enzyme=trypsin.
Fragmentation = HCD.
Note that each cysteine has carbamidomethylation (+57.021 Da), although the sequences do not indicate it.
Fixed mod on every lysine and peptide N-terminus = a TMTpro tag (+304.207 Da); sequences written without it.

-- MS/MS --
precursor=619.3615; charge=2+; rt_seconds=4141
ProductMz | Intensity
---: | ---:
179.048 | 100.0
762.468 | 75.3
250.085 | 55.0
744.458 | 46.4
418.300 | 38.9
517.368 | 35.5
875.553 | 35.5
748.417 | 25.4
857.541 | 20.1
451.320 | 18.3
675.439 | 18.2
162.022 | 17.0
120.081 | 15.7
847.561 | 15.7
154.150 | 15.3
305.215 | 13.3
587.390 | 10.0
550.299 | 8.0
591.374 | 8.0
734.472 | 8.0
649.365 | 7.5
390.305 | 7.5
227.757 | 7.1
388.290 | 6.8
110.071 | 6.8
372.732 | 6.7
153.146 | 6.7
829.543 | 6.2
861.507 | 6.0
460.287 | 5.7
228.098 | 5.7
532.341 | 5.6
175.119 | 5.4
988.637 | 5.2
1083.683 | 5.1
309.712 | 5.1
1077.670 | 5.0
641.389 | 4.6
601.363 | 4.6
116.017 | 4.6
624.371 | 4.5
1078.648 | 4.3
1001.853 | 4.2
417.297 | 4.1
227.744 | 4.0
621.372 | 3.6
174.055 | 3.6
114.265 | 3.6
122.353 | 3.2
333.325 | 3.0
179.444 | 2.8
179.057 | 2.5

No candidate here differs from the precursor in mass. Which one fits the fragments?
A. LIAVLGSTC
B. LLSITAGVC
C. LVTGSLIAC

C, which is LVTGSLIAC. Ion types: b and y; matched: 2 for A, 2 for B and 8 for C.

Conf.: very strong
Explained peaks: y1 = 179.048, b5 = 762.468, y2 = 250.085, b5-H2O = 744.458, b1 = 418.300, b2 = 517.368, b6 = 875.553, b6-H2O = 857.541, b4 = 675.439, a6 = 847.561, intact tag = 305.215, a5 = 734.472, a1 = 390.305, b7 = 988.637